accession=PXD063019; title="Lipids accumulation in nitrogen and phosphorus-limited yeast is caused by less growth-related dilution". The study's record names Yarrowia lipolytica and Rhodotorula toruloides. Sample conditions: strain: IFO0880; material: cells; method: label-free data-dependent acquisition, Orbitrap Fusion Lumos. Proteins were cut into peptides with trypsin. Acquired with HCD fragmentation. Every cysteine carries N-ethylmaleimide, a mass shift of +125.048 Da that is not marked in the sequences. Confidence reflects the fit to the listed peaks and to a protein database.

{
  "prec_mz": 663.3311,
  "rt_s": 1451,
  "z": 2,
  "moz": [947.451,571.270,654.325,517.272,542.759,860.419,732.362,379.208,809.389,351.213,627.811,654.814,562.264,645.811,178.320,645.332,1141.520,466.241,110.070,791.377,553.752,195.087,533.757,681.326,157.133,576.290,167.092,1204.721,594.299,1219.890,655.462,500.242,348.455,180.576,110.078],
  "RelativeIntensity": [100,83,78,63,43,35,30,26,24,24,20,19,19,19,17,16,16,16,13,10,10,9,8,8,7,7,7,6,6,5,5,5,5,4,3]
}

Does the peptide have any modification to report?
No.

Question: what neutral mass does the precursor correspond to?
Using (m/z − 1.00728) × 2, the mass is 1324.648 Da.

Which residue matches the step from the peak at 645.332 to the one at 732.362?
That is a gap of 87.030, so it matches serine (S) (residue mass 87.032).

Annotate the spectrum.
517.272 (y5) | 645.332 (y6) | 732.362 (y7) | 860.419 (y8) | 947.451 (y9) | 542.759 (y10 2+) | 571.270 (y11 2+) | 627.811 (y12 2+) | 379.208 (b4) | 466.241 (b5) | 594.299 (b6) | 681.326 (b7) | 809.389 (b8) | 500.242 (y5-NH3) | 533.757 (y10-H2O 2+) | 562.264 (y11-H2O 2+) | 576.290 (b6-H2O) | 791.377 (b8-H2O) | 157.133 (a2) | 351.213 (a4) | 654.325 (p-H2O 2+) | 654.814 (p-NH3 2+) | 167.092 (internal-GH-CO) | 195.087 (internal-GH) | 110.070 (imm H)

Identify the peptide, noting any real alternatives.
ALGHSQSQPGTSR, almost certain, 99%

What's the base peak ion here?
The ion at m/z 947.451 is y9, corresponding to the last 9 residues (SQSQPGTSR), charge 1+.

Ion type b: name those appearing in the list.
b4, b5, b6, b7 and b8.

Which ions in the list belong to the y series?
y5, y6, y7, y8, y9, y10, y11 and y12.